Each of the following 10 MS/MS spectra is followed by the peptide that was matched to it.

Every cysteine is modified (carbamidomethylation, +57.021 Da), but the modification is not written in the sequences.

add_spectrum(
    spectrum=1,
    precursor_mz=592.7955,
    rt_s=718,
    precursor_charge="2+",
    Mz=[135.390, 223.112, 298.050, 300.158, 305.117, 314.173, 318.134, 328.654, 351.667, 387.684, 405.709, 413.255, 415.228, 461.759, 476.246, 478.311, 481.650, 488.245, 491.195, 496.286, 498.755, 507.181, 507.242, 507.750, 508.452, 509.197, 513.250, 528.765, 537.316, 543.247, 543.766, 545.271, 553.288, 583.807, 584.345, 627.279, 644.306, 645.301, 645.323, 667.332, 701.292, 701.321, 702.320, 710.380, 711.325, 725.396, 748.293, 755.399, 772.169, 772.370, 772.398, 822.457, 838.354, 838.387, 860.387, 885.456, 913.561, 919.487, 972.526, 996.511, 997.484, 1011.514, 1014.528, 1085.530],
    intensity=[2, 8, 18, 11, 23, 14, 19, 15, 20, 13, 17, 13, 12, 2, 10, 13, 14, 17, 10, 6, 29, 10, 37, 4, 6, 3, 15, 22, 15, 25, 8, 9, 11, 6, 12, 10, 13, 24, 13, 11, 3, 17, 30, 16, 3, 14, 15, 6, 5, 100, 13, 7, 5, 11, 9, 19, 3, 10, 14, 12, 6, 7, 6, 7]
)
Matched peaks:
- 300.158: b_3
- 507.242: y_4
- 507.750: y_9^2+
- 583.807: prec-H2O^2+
- 627.279: y_5-NH3
- 644.306: y_5
- 701.321: y_6
- 772.370: y_7
- 838.387: b_8
- 885.456: y_8
- 997.484: y_9-NH3
- 1085.530: y_10
Suggested sequence: VAELAGHCTAR 0.90
Backbone bonds with an ion: 8 of 10

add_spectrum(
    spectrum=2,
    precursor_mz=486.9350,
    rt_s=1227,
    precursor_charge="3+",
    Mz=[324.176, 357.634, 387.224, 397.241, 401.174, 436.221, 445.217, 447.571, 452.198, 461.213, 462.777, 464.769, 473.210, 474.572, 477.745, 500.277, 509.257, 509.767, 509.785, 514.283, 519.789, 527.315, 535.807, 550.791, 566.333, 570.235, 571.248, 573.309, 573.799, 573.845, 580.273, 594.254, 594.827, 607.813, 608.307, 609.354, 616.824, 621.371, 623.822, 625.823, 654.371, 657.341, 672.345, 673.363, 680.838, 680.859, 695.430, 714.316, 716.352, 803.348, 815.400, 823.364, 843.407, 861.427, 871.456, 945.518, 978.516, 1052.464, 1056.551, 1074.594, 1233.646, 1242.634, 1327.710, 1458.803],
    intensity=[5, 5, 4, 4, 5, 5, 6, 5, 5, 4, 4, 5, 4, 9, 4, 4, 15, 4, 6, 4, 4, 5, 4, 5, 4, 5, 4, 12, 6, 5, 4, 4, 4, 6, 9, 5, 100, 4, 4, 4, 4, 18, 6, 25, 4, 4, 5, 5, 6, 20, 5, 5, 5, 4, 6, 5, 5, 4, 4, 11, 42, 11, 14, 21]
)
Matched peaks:
- 387.224: y_6^2+
- 436.221: y_7-NH3^2+
- 509.257: y_8^2+
- 527.315: y_4-H2O
- 573.309: y_9^2+
- 607.813: y_10-H2O^2+
- 608.307: y_10-NH3^2+
- 616.824: y_10^2+
- 657.341: y_5-NH3
- 673.363: y_11^2+
- 871.456: y_7-NH3
- 1327.710: y_11-H2O
Suggested sequence: LISKEDVEDVRR 0.90
Backbone bonds with an ion: 5 of 11

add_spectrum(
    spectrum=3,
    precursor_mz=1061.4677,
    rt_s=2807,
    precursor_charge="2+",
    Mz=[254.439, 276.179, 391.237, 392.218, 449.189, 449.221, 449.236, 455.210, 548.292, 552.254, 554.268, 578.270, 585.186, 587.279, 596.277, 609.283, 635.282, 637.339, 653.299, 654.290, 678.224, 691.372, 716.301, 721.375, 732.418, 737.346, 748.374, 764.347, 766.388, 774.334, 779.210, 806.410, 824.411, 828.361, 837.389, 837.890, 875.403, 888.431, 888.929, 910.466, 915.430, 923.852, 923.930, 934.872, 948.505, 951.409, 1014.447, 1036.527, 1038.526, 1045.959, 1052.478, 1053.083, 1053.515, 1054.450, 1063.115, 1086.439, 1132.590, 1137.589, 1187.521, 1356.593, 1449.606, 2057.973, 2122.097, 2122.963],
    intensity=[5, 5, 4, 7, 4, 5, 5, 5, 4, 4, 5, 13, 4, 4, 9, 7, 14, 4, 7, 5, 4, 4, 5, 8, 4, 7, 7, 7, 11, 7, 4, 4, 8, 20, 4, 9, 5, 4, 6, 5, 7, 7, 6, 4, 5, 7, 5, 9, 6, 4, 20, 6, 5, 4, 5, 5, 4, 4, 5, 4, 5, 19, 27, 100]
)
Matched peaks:
- 554.268: y_4
- 578.270: b_5-H2O
- 585.186: internal NCYM[Oxidation]
- 596.277: b_5
- 635.282: b_6-H2O
- 653.299: b_6
- 748.374: b_7-H2O
- 764.347: y_6-CH4SO
- 766.388: b_7
- 828.361: y_14-H2O^2+
- 837.389: y_14^2+
- 1036.527: b_10
- 1052.478: prec-H2O^2+
- 1086.439: y_8
- 1356.593: y_11
Suggested sequence: FEATFGLGNVEENCYM[Oxidation]PK 0.90
Backbone bonds with an ion: 6 of 17

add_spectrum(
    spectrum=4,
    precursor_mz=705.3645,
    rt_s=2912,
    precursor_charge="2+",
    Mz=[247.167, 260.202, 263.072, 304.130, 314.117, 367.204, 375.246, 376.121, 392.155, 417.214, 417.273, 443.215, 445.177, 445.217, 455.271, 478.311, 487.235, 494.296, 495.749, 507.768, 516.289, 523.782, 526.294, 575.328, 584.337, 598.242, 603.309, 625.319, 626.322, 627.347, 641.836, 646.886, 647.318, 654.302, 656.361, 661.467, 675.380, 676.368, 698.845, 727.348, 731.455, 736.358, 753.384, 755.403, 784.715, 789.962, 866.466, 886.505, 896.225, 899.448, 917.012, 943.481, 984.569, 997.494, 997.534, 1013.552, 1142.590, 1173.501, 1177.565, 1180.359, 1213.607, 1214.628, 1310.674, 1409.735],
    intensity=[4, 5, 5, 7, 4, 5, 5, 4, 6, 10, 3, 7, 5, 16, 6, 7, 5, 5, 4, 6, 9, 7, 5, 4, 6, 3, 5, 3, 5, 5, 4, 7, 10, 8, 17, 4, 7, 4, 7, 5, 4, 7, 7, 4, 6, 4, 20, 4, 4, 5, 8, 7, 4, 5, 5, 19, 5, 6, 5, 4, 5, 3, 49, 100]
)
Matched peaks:
- 625.319: y_5
- 647.318: y_11-NH3^2+
- 736.358: y_6-NH3
- 753.384: y_6
- 866.466: y_7
- 899.448: b_8-NH3
- 1013.552: y_8
- 1142.590: y_9
- 1213.607: y_10
- 1310.674: y_11
- 1409.735: prec
Suggested sequence: VPAEFLQMGVYR 0.90
Backbone bonds with an ion: 7 of 11

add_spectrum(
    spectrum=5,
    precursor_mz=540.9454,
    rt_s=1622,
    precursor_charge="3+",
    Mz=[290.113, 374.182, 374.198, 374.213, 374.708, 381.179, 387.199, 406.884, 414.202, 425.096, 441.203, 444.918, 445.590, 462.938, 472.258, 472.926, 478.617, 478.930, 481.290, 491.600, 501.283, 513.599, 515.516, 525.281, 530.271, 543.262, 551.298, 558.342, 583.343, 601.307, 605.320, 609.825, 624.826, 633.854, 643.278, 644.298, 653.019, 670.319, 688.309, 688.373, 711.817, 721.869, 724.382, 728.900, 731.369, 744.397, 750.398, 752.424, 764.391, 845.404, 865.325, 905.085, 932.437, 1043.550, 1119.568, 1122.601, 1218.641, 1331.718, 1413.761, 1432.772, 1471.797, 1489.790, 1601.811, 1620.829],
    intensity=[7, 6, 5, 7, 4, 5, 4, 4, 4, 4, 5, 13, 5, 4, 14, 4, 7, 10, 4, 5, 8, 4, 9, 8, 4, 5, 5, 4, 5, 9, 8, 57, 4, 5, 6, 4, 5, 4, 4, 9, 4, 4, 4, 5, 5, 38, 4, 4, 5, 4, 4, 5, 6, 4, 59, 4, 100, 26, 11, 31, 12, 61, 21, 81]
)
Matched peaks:
- 290.113: b_3
- 374.198: y_6^2+
- 387.199: y_3
- 525.281: y_4-H2O
- 601.307: y_10-NH3^2+
- 609.825: y_10^2+
- 845.404: y_7-NH3
- 1119.568: y_9
- 1218.641: y_10
- 1331.718: y_11
- 1432.772: y_12
- 1471.797: y_13-H2O
- 1489.790: y_13
- 1620.829: prec
Suggested sequence: MGTLVKEDFGRPDR 0.99
Backbone bonds with an ion: 7 of 13

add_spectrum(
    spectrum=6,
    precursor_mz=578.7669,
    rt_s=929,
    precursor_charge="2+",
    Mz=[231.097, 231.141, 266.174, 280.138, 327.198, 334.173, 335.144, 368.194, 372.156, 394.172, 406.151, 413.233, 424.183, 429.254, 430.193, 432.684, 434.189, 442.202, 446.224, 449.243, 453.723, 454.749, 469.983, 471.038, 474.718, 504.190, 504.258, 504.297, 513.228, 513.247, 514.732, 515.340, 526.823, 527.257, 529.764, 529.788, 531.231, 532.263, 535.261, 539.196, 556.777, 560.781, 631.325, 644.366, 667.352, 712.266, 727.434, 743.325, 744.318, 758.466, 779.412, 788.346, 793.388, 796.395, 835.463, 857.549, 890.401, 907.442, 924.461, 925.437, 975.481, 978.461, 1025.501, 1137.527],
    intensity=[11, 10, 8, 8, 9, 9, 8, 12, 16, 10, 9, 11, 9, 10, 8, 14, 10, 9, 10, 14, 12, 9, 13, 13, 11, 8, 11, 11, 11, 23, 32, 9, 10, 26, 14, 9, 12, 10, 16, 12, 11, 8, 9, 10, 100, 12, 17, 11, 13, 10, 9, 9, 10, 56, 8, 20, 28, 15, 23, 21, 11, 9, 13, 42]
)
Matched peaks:
- 231.141: y_2-NH3
- 334.173: y_6^2+
- 449.243: y_4
- 453.723: y_8-H2O^2+
- 504.258: y_9-H2O^2+
- 513.247: y_9^2+
- 667.352: y_6
- 796.395: y_7
- 907.442: y_8-NH3
- 924.461: y_8
- 1025.501: y_9
Suggested sequence: MTQEAFSNTK 0.90
Backbone bonds with an ion: 5 of 9

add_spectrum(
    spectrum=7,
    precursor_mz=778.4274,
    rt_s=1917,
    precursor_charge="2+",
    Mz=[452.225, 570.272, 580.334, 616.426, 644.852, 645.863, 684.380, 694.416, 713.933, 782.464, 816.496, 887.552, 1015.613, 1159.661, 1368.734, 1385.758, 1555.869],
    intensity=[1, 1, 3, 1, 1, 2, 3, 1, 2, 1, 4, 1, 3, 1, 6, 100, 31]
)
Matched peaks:
- 580.334: y_11^2+
- 616.426: y_5
- 644.852: y_12^2+
- 684.380: y_13-H2O^2+
- 816.496: y_7
- 887.552: y_8
- 1015.613: y_9
- 1159.661: y_11
- 1368.734: y_13-NH3
- 1385.758: y_13
- 1555.869: prec
Suggested sequence: AVPEGSQAAESLLRK 0.90
Backbone bonds with an ion: 7 of 14 | Organism: Arabidopsis thaliana

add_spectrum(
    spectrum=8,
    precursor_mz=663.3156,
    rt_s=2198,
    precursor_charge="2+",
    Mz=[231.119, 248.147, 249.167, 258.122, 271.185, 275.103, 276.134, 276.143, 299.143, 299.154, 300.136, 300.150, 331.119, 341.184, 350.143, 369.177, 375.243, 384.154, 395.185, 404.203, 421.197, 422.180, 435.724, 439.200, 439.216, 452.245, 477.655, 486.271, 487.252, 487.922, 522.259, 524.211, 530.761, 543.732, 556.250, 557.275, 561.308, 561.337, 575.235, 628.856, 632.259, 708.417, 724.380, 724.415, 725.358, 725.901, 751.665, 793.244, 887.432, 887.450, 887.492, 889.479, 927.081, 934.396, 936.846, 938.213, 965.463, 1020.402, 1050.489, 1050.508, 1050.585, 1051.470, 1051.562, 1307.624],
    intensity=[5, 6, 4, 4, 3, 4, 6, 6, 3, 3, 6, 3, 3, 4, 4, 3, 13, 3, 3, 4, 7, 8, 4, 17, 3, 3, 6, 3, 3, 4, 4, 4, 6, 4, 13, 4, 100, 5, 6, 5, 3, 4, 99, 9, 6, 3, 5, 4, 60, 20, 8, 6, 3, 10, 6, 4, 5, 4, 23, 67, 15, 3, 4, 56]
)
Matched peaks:
- 258.122: b_2-H2O
- 276.134: b_2
- 375.243: y_3
- 421.197: b_3-H2O
- 422.180: b_3-NH3
- 439.200: b_3
- 486.271: y_4-H2O
- 487.252: y_4-NH3
- 561.308: y_5
- 724.380: y_6
- 887.432: y_7
- 1020.402: b_8-H2O
- 1050.489: y_8
Suggested sequence: QFYYYGESLR 0.90
Backbone bonds with an ion: 5 of 9

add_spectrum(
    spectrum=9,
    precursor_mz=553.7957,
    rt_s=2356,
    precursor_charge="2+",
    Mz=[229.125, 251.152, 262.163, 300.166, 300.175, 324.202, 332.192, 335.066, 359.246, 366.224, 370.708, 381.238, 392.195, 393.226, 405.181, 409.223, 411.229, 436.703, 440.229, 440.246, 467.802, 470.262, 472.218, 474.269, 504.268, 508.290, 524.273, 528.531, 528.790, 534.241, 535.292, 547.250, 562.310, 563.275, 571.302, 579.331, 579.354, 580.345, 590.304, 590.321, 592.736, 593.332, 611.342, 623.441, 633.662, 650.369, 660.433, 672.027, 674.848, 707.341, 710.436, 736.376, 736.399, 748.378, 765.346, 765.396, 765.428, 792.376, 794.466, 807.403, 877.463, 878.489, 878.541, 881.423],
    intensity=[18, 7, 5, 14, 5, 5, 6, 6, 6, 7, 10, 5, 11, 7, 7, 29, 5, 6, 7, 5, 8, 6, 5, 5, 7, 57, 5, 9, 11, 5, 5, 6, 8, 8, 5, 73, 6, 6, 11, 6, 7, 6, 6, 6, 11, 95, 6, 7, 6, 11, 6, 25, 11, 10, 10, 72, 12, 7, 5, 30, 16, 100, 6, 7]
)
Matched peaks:
- 392.195: y_3-NH3
- 409.223: y_3
- 508.290: y_4
- 562.310: y_5-NH3
- 579.331: y_5
- 650.369: y_6
- 748.378: y_7-NH3
- 765.396: y_7
- 878.489: y_8
Suggested sequence: EVLDAAVFSR 0.99
Backbone bonds with an ion: 6 of 9

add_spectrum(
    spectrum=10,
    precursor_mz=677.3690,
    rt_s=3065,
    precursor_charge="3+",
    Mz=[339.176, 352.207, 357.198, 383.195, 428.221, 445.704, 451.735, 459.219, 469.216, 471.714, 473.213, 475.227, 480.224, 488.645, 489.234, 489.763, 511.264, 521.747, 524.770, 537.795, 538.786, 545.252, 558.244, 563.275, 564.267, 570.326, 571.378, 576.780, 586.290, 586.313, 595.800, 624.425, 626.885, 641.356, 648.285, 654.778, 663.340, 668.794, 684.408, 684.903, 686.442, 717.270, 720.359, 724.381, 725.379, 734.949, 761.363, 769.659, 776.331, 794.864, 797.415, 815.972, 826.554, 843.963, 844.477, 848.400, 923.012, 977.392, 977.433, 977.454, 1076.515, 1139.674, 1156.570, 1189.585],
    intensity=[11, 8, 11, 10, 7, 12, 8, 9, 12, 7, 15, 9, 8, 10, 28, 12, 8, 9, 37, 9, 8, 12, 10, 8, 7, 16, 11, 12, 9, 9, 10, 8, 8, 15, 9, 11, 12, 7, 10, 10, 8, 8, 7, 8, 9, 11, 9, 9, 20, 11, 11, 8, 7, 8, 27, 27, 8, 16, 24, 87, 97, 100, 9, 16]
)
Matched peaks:
- 383.195: b_4-H2O
- 564.267: b_5
- 570.326: y_10^2+
- 663.340: b_6
- 843.963: y_15^2+
- 844.477: y_7
- 1139.674: y_10
Suggested sequence: ETLGYVDIPVVDVVNNKR 0.90
Backbone bonds with an ion: 5 of 17

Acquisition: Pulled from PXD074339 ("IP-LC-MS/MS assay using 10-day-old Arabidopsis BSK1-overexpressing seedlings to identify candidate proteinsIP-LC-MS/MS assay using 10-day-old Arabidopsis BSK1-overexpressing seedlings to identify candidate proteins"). Organism(s): Arabidopsis thaliana. Sample conditions: material: seedlings; time: 10 days; extract: anti-GFP immunoprecipitation. The protease used was trypsin. Fragmentation by CID; spectra measured on timsTOF Pro.